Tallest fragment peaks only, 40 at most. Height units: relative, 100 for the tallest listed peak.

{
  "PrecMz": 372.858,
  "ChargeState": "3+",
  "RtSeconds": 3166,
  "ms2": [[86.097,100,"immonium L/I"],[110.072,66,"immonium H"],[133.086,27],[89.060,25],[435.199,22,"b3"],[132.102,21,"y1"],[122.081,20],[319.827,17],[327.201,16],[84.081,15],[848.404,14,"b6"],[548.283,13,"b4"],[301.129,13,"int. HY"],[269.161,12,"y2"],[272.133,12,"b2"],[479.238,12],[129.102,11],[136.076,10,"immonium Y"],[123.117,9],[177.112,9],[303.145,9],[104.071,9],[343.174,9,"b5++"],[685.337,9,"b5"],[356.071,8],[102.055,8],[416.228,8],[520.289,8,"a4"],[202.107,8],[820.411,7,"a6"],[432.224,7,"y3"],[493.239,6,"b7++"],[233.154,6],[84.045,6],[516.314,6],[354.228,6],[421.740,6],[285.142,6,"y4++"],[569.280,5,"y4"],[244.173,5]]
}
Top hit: RDYLHYHI
Est. probability: 99%
Alternatives: n/a
Modifications: none
Elemental formula: C52H73N15O13
Theoretical neutral mass: 1115.5512 Da
Intensity explained: 58%
Protein match: Actin-related protein 2/3 complex subunit 2 (ARPC2, O15144)
Stretches of unproven order: R1-D2

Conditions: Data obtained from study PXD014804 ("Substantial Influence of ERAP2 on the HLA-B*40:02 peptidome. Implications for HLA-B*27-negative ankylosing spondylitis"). Sample source (organism): Homo sapiens. Conditions of this sample: strain: HMy2.C1R transfected with HLA-B*40:02; material: B lymphoblastoid cells; extract: HLA class I-bound peptides (W6/32 immunoaffinity, acid elution). Sample preparation did not include digestion with a protease. The spectra come from Q Exactive, and fragmentation was by HCD.